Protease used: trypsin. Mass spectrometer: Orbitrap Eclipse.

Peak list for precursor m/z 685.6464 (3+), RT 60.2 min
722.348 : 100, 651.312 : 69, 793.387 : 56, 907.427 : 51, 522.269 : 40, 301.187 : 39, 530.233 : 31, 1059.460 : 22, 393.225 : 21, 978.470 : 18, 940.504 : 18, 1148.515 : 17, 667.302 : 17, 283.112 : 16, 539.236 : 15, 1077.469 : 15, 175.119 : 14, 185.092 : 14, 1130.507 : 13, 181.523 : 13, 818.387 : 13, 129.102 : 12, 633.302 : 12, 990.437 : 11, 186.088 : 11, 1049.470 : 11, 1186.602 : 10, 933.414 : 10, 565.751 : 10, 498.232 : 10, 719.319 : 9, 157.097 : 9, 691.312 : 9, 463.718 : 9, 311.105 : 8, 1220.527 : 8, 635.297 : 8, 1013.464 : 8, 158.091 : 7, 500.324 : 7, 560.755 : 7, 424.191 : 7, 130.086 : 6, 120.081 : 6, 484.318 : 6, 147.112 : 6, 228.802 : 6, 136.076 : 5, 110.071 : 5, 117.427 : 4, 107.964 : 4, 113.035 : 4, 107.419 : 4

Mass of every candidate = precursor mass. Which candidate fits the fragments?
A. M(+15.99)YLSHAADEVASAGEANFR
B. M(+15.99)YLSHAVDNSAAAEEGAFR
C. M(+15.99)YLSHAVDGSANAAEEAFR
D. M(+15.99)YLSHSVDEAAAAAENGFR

It is C, M(+15.99)YLSHAVDGSANAAEEAFR. Per candidate, the matched b and y ions number 5 for A, 7 for B, 18 for C and 4 for D.

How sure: 0.99
Fragment annotation:
175.119,y1
393.225,y3
522.269,y4
651.312,y5
722.348,y6
793.387,y7
907.427,y8
978.470,y9
311.105,b2
424.191,b3
719.319,b6
818.387,b7
933.414,b8
990.437,b9
1077.469,b10
539.236,b10(2+)
1148.515,b11
667.302,b13(2+)
158.091,y1-NH3
633.302,y5-H2O
1220.527,y12-NH3
1013.464,b10-CH4SO
1059.460,b10-H2O
530.233,b10-H2O(2+)
565.751,b11-H2O(2+)
283.112,a2
1049.470,a10
186.088,int AN
110.071,H immonium
120.081,F immonium
136.076,Y immonium